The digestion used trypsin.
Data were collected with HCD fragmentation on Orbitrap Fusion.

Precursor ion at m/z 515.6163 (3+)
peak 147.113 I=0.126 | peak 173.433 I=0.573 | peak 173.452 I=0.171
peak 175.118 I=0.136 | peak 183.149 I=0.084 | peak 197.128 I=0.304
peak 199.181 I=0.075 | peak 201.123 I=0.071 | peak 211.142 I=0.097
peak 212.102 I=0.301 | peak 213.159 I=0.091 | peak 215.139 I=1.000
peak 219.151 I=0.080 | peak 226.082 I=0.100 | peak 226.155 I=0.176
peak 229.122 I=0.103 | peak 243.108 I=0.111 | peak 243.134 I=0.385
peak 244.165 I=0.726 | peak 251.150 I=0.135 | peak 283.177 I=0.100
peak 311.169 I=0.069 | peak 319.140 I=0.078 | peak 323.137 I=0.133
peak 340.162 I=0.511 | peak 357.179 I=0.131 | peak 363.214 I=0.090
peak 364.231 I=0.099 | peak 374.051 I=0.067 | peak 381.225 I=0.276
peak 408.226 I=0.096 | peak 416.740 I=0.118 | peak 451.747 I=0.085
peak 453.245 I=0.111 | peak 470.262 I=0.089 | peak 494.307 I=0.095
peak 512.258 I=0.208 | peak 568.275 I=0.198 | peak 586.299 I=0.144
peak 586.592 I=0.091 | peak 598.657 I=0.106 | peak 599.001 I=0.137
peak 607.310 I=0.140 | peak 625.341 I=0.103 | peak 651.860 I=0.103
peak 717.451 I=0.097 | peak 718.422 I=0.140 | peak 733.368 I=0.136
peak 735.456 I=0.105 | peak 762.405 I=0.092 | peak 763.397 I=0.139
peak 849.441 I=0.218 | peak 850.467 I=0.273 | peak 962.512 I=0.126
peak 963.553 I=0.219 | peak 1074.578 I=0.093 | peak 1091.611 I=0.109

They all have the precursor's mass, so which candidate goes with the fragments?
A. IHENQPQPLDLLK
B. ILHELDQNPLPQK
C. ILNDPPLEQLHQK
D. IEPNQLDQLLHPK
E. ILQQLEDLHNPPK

D

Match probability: 0.90
What each peak is: {"147.113": "y1", "215.139": "a2", "226.155": "y2-H2O", "243.134": "b2", "244.165": "y2", "340.162": "PNQ internal", "357.179": "QLD internal", "363.214": "y3-H2O", "364.231": "LLH internal", "381.225": "y3", "416.740": "y7-H2O++", "453.245": "PNQL internal", "470.262": "LDQL internal", "494.307": "y4", "568.275": "PNQLD internal", "651.860": "y11++", "718.422": "y6-NH3", "735.456": "y6", "850.467": "y7", "963.553": "y8", "1074.578": "y9-NH3", "1091.611": "y9"}